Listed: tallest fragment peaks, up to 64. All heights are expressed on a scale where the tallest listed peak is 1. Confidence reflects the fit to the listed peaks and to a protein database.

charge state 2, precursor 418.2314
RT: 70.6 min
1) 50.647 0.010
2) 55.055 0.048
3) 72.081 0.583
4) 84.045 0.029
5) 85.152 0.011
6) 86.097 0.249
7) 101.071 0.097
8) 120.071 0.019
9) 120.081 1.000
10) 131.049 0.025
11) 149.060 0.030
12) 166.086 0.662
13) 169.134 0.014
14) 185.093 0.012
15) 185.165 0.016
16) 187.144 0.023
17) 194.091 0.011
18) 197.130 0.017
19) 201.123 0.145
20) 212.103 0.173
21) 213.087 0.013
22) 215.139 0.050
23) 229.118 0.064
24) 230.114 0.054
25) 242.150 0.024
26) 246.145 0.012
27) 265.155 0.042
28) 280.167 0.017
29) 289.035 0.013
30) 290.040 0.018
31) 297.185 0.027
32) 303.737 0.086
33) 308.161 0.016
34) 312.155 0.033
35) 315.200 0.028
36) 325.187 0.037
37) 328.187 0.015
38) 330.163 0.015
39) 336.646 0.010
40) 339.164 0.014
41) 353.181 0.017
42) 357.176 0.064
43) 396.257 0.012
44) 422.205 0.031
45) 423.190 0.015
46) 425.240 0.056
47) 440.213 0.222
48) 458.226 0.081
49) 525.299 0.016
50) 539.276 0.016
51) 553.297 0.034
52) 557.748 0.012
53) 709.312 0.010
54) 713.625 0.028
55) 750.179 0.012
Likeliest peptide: DLQTLVF
Est. probability: 0.95
Formula: C39H62N8O12; Calculated monoisotopic mass: 834.4487 Da; Mass error: -0.6 ppm; Share of listed intensity explained: 83%; Backbone bonds with an ion: 5 of 6; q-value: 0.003; Protein: DEAD-box ATP-dependent RNA helicase CshB (cshB, A0A3F3H6S0); Protein positions: 183-189; Organism: Fructobacillus tropaeoli; Order not shown by the fragments: D1-L2
Assigned peaks: 72.081 immonium V; 84.045 immonium Q-17; 86.097 immonium L/I; 101.071 immonium Q; 120.081 immonium F; 166.086 y1; 187.144 internal TL-28; 197.130 internal TL-18; 201.123 a2; 212.103 internal QT-18; 215.139 internal TL; 229.118 b2; 230.114 internal QT; 242.150 internal LQ; 265.155 y2; 339.164 b3-18; 357.176 b3; 440.213 b4-18; 458.226 b4; 553.297 b5-18

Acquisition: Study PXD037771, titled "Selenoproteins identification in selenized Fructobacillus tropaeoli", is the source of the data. Biological source: Fructobacillus tropaeoli. Sample details: strain: CRL 2034; material: cell-free extract; medium: MRSf; time: 24 h growth; extract: size-exclusion chromatography selenium peak fraction, trypsin digest. Protease: trypsin. Run on Q Exactive HF, fragmented with HCD.